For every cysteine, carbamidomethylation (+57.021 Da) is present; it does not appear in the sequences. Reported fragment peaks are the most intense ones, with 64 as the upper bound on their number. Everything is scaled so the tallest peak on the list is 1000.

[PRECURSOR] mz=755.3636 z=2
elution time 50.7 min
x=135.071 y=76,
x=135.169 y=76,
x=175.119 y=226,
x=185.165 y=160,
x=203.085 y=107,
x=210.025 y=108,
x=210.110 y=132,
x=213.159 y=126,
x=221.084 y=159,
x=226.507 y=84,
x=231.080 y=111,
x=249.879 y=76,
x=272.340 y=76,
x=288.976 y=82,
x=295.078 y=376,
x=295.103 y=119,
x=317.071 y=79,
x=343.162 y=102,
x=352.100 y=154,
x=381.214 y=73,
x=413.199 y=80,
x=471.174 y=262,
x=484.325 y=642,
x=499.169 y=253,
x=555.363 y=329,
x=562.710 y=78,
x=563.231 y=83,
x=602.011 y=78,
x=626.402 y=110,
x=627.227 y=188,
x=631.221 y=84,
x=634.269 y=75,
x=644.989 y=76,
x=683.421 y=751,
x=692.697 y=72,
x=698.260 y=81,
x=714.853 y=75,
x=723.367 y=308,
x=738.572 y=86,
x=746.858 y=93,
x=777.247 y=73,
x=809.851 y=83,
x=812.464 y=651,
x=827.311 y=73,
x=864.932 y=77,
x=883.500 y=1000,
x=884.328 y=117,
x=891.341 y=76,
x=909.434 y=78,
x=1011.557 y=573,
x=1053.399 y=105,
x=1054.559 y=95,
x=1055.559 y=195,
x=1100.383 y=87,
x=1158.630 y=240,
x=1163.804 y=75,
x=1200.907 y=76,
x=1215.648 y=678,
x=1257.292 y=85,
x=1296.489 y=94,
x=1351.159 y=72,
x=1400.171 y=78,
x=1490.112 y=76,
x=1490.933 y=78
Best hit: M[+15.9949]M[+15.9949]GFQAEGAAPIVR (firm, 99%)
Molecular formula: C64H104N18O20S2 | Intensity explained: 69% | Backbone bonds with an ion: 10 of 13 | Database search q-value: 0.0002 | From protein: Threonine synthase (thrC, A0A916NVG5) | Residues: 213-226 | Observed mass: 1508.713 Da | Order taken from the database: P11-V13
Ions assigned: 175.119: y1, 484.325: y4, 555.363: y5, 626.402: y6, 683.421: y7, 812.464: y8, 883.500: y9, 1011.557: y10, 1158.630: y11, 1215.648: y12, 295.078: b2, 352.100: b3, 499.169: b4, 627.227: b5, 698.260: b6, 827.311: b7, 884.328: b8, 231.080: b2-64, 563.231: b5-64, 634.269: b6-64, 471.174: a4, 723.367: p-64^2, 746.858: p-17^2, 185.165: IV-28 internal, 213.159: IV internal

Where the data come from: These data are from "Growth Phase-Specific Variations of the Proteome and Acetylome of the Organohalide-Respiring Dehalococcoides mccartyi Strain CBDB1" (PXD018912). The sample originates from Dehalococcoides mccartyi CBDB1. Sample details: strain: CBDB1; material: cells; medium: carbonate-buffered synthetic medium with acetate, hydrogen and 1,2,3-trichlorobenzene. Protease: trypsin.